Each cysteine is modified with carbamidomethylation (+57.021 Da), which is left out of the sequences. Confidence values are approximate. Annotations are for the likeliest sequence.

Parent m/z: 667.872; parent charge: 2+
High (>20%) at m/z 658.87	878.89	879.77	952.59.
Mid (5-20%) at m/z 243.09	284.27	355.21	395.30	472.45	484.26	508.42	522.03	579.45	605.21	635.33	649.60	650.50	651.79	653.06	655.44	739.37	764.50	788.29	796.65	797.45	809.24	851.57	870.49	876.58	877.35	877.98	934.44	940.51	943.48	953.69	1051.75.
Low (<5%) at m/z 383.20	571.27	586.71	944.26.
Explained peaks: 952.59 is y9 | 658.87 is precursor-H2O++ | 650.50 is y6 | 851.57 is y8 | 395.30 is y3 | 579.45 is y5 | 764.50 is y7 | 940.51 is b10 | 508.42 is y4 | 1051.75 is y10 | 739.37 is b8-NH3 | 953.69 is y9 M+1 | 484.26 is b5 | 355.21 is a4 | 284.27 is b3 | 571.27 is b6 | 383.20 is b4
Match: GPEVTSNAALTLR[+6.0201]
Probability correct: 99%
Other contenders: none in contention
Mods: a heavy SILAC label on R13
Monoisotopic mass: 1333.7297 Da
Explained intensity: 38%
Cleavages seen: 8 of 12
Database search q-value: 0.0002
Organism: Homo sapiens
Order taken from the database: G1-E3, T11-R13

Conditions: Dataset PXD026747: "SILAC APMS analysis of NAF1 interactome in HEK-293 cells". Sample origin: Homo sapiens. Sample conditions: strain: Flp-In T-REx 293; material: cells; time: 3 h induction. The protein sample was treated with trypsin for digestion. Measured on LTQ Orbitrap Elite. The fragment scans are low resolution (about ±0.5 m/z).